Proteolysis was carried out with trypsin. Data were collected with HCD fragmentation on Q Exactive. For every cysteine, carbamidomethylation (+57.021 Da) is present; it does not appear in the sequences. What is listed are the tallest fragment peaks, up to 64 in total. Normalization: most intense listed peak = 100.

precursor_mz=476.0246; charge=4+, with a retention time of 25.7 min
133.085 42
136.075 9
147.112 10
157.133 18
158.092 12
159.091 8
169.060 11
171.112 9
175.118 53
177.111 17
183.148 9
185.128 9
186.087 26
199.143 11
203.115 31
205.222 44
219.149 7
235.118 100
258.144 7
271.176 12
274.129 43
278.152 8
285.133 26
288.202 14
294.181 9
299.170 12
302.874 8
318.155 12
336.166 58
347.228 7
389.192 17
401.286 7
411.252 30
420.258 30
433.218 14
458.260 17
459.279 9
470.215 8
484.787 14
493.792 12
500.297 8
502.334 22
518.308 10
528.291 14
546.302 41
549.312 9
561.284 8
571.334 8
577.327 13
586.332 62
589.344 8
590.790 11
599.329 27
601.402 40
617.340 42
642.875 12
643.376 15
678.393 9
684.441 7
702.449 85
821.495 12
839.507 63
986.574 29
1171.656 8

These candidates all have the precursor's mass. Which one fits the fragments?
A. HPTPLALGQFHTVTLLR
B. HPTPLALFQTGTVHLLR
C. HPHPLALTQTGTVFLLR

Pick A, HPTPLALGQFHTVTLLR.

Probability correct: 0.99
Peak assignments: internal-LA-CO (157.133), y_1-NH3 (158.092), internal-LG (171.112), y_1 (175.118), internal-LA (185.128), internal-GQ (186.087), b_2 (235.118), y_2-NH3 (271.176), internal-FH (285.133), y_2 (288.202), internal-LGQ (299.170), b_3-H2O (318.155), b_3 (336.166), y_3 (401.286), y_7-H2O^2+ (411.252), y_7^2+ (420.258), b_4 (433.218), internal-GQFH (470.215), y_8-H2O^2+ (484.787), y_8^2+ (493.792), y_4 (502.334), a_5 (518.308), b_5-H2O (528.291), b_5 (546.302), y_9-NH3^2+ (549.312), y_10-H2O^2+ (577.327), y_10^2+ (586.332), a_6 (589.344), b_6-H2O (599.329), y_5 (601.402), b_6 (617.340), y_11^2+ (642.875), y_11^2+ M+1 (643.376), y_12^2+ (678.393), y_6-H2O (684.441), y_6 (702.449), y_7-H2O (821.495), y_7 (839.507), y_8 (986.574), y_10 (1171.656)